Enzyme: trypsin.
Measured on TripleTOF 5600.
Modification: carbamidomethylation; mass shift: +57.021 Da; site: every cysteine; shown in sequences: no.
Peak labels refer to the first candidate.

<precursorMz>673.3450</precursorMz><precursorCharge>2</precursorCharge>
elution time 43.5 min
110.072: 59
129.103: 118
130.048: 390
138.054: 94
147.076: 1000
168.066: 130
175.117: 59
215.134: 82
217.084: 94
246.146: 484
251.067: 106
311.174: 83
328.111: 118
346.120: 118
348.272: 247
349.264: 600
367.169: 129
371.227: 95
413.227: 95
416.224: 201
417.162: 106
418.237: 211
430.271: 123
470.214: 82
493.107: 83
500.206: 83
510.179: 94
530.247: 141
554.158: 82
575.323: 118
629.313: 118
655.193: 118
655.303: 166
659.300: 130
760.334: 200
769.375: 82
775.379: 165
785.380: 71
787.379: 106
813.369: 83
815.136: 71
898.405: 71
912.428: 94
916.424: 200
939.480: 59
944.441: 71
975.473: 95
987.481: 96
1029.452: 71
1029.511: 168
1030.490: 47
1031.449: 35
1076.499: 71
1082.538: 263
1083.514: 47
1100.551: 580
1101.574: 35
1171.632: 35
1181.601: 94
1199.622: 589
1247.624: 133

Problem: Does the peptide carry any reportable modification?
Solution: No, none.

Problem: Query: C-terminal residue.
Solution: Glutamine, symbol Q.

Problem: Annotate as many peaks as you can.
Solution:
m/z 129.103: a2
m/z 130.048: y1-NH3
m/z 147.076: y1
m/z 217.084: DT internal
m/z 246.146: y2
m/z 371.227: b4
m/z 417.162: TAED internal
m/z 430.271: y4
m/z 769.375: b8-H2O
m/z 775.379: y7
m/z 787.379: b8
m/z 898.405: b9-H2O
m/z 916.424: b9
m/z 975.473: y9
m/z 1029.511: b10
m/z 1076.499: y10
m/z 1082.538: b11-H2O
m/z 1100.551: b11
m/z 1181.601: b12-H2O
m/z 1199.622: b12

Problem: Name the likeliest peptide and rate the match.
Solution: GVITAEDTELAVQ, 99%

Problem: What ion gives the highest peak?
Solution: The signal at m/z 147.076 corresponds to y1, namely the last residue (Q), charge 1+.